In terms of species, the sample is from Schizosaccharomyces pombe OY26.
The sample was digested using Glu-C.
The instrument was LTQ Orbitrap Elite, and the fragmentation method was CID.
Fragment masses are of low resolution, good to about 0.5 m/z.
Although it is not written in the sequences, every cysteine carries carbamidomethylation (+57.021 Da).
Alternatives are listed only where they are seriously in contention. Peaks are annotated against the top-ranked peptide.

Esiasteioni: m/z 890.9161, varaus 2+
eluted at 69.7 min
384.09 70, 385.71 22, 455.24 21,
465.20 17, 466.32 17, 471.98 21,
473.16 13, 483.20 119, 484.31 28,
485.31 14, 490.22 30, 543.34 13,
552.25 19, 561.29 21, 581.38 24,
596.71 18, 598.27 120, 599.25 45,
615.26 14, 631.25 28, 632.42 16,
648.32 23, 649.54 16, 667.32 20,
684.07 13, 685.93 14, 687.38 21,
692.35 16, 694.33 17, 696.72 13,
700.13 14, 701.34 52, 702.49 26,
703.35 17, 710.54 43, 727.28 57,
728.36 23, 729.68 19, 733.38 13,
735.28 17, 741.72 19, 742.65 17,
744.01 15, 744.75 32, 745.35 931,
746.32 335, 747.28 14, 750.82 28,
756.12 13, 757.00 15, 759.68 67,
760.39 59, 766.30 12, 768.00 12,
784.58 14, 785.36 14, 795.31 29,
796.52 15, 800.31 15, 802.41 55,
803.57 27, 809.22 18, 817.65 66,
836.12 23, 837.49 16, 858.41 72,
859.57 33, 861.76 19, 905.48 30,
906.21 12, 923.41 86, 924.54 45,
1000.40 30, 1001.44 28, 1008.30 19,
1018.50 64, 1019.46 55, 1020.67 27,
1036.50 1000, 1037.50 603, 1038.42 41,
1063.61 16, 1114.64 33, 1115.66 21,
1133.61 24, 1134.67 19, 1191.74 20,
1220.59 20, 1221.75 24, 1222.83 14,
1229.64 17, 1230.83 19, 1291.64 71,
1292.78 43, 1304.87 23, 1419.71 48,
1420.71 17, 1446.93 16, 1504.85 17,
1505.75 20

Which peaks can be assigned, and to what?
490.22 is y_4 | 561.29 is y_5 +A | 648.32 is y_6 +S | 745.35 is y_7 +P | 858.41 is y_8 +I | 1114.64 is y_10 +KQ | 667.32 is b_6 | 795.31 is b_7 +K | 923.41 is b_8 +Q | 1036.50 is b_9 +I | 1133.61 is b_10 +P | 1220.59 is b_11 +S | 1291.64 is b_12 +A | 1419.71 is b_13 +Q | 631.25 is y_6-NH3 | 727.28 is y_7-H2O | 905.48 is b_8-H2O | 1018.50 is b_9-H2O | 632.42 is y_6-NH3 isotope | 746.32 is y_7 isotope | 859.57 is y_8 isotope | 924.54 is b_8 isotope | 1037.50 is b_9 isotope | 1134.67 is b_10 isotope | 1292.78 is b_12 isotope | 1420.71 is b_13 isotope

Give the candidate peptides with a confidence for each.
  FSTTDDKQIPSAQVDE (prob. 0.99)

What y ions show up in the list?
y4, y5, y6, y7, y8 and y10.